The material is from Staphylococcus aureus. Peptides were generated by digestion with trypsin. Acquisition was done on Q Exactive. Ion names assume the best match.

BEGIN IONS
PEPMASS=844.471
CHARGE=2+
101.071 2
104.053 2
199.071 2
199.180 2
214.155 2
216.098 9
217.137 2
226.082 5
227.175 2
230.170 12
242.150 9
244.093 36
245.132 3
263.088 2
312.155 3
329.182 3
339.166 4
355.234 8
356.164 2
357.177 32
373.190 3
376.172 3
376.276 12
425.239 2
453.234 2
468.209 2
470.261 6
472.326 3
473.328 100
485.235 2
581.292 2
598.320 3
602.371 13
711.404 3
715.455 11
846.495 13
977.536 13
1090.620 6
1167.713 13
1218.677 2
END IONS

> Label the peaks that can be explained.
376.276 [y1 +K(+229.16)], 473.328 [y2 +P], 602.371 [y3 +E], 715.455 [y4 +L], 846.495 [y5 +M], 977.536 [y6 +M], 1090.620 [y7 +L], 1218.677 [y8 +Q], 244.093 [b2 +NE], 357.177 [b3 +I], 470.261 [b4 +L], 598.320 [b5 +Q], 711.404 [b6 +L], 226.082 [b2-H2O], 339.166 [b3-H2O], 453.234 [b4-NH3], 581.292 [b5-NH3], 216.098 [a2], 329.182 [a3], 199.180 [int(IL-CO)], 214.155 [int(LQ-CO)], 217.137 [int(LM-CO)], 227.175 [int(IL)], 242.150 [int(LQ)], 245.132 [int(LM)], 263.088 [int(MM)], 355.234 [int(ILQ)], 373.190 [int(QLM)], 376.172 [int(LMM)], 101.071 [immonium Q], 104.053 [immonium M], 230.170 [tag ion]

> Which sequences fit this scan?
NEILQLMMLEPK(+229.16)
Estimated confidence: 99%
Could also be: n/a

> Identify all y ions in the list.
y1, y2, y3, y4, y5, y6, y7 and y8.